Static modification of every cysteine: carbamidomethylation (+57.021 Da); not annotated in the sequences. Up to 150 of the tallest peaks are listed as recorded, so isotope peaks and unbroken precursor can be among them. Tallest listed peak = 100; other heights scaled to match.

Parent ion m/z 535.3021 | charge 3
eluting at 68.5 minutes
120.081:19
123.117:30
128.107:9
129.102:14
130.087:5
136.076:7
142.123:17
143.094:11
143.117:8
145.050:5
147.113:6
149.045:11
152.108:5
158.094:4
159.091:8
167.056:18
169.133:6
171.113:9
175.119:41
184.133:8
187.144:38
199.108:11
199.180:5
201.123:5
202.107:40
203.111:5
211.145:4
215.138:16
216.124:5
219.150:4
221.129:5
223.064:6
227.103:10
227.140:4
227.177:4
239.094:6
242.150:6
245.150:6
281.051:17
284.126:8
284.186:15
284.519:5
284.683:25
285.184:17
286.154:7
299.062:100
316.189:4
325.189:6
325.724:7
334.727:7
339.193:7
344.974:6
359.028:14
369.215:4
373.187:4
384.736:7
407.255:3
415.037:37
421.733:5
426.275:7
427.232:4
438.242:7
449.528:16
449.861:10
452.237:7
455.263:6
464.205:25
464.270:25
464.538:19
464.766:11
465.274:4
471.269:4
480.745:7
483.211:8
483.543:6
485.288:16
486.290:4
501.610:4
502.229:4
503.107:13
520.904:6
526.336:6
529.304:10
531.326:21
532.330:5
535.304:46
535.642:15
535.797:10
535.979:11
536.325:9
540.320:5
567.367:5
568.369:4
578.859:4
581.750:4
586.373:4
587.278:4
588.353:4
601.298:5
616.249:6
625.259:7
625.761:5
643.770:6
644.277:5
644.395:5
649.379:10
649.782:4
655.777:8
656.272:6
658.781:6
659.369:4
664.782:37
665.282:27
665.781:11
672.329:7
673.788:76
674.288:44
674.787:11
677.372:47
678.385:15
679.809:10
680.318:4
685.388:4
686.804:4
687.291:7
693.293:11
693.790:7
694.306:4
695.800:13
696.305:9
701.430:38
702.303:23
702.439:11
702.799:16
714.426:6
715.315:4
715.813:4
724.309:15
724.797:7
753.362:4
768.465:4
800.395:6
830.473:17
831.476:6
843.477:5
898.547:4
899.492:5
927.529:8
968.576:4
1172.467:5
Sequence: (ac)-LDRLHPEGLGLSVR - 0.60
Observed mass: 1602.884 Da
Assigned peaks: [(677.372, "b(5)"), (535.304, "prec^3+"), (175.119, "y(1)"), (701.430, "y(7)"), (464.270, "y(9)^2+"), (531.326, "y(5)"), (830.473, "y(8)"), (535.642, "prec^3+ isotope"), (535.979, "prec^3+ 2nd isotope"), (702.439, "y(7) isotope"), (649.379, "a(5)"), (529.304, "prec-H2O^3+"), (128.107, "a(1)"), (927.529, "y(9)"), (452.237, "b(7)^2+"), (480.745, "b(8)^2+"), (339.193, "b(5)^2+"), (831.476, "y(8) isotope"), (455.263, "y(9)-H2O^2+"), (532.330, "y(5) isotope"), (540.320, "b(4)"), (659.369, "b(5)-H2O"), (427.232, "b(3)"), (158.094, "y(1)-NH3")]

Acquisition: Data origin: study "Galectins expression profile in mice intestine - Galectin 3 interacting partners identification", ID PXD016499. The sample was sourced from Mus musculus. Conditions of this sample: strain: C57BL/6; material: jejunum enterocytes. The protease used was trypsin. How were the ions fragmented? By HCD.